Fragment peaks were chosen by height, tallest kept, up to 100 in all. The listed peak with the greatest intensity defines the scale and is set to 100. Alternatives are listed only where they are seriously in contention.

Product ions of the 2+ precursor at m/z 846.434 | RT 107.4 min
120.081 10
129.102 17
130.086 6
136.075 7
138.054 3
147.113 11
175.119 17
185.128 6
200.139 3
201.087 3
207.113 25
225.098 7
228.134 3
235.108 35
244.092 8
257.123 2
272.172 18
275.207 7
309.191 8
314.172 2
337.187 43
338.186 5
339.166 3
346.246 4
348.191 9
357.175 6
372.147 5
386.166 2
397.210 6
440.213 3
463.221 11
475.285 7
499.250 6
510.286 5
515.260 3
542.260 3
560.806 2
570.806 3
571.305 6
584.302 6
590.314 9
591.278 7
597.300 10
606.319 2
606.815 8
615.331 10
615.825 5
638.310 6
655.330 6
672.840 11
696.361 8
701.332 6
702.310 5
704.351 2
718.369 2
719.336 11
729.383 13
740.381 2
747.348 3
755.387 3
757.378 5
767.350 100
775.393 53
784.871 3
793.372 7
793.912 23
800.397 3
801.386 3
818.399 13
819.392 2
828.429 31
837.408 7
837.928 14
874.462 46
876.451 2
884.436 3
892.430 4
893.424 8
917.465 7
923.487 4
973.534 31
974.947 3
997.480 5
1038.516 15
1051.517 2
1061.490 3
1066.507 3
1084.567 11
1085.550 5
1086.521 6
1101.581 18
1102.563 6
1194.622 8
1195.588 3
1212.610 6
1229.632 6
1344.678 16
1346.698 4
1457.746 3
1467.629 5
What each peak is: none made
Proposed sequence: none found

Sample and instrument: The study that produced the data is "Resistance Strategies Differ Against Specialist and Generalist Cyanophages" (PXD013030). Sample details: organism: Synechococcus; treatment: cyanophage infection. Protease: trypsin. Fragment spectra were generated by HCD and measured on Q Exactive.